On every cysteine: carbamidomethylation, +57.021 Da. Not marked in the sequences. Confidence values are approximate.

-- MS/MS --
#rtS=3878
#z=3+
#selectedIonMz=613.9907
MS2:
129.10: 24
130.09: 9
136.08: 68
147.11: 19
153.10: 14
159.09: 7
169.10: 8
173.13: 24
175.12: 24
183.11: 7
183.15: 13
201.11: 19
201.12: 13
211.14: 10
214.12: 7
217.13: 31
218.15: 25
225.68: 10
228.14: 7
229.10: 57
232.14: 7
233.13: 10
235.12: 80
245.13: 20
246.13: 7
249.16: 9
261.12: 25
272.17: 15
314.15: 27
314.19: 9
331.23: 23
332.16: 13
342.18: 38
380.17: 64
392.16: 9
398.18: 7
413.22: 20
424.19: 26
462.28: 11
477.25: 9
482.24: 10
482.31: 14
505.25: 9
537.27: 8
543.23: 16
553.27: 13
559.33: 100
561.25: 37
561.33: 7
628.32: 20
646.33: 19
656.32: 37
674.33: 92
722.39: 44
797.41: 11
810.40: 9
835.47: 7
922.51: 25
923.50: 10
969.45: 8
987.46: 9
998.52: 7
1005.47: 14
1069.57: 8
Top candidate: HPYYIPFSLYPMIAK
Confidence in the match: 99%
Other candidates: nothing close
Modifications: none; Theoretical neutral mass: 1838.9429 Da; Precursor error: +4.0 ppm; Bond coverage: 13 of 14; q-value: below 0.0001; Measured neutral mass: 1838.950 Da; Stretches of unproven order: H1-P2
Interpreted peaks:
* 559.33 = y5
* 674.33 = b5
* 235.12 = b2
* 136.08 = Imm-Y
* 380.17 = b3-H2O
* 229.10 = internal-PM
* 722.39 = y6
* 342.18 = internal-PMI
* 656.32 = b5-H2O
* 561.25 = b4
* 217.13 = internal-PF-CO
* 314.15 = internal-PFS-H2O
* 424.19 = internal-PYY
* 218.15 = y2
* 261.12 = internal-PY
* 922.51 = y8
* 129.10 = y1-H2O
* 331.23 = y3
* 413.22 = internal-PMIA
* 245.13 = internal-PF
* 646.33 = a5
* 201.11 = internal-PM-CO
* 147.11 = y1
* 543.23 = b4-H2O
* 332.16 = internal-PFS
* 201.12 = y2-NH3
* 183.15 = internal-IP-CO
* 462.28 = y4
* 233.13 = internal-PY-CO
* 211.14 = internal-IP
* 130.09 = y1-NH3
* 392.16 = internal-YPM
* 505.25 = internal-LYPM
* 537.27 = internal-PYYI
* 1069.57 = y9
* 398.18 = b3
* 835.47 = y7

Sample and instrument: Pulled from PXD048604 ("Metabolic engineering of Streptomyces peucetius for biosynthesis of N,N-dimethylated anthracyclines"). The sample was sourced from Streptomyces peucetius subsp. caesius. enzyme=trypsin. Tandem mass spectra were obtained on Q Exactive HF by means of HCD fragmentation.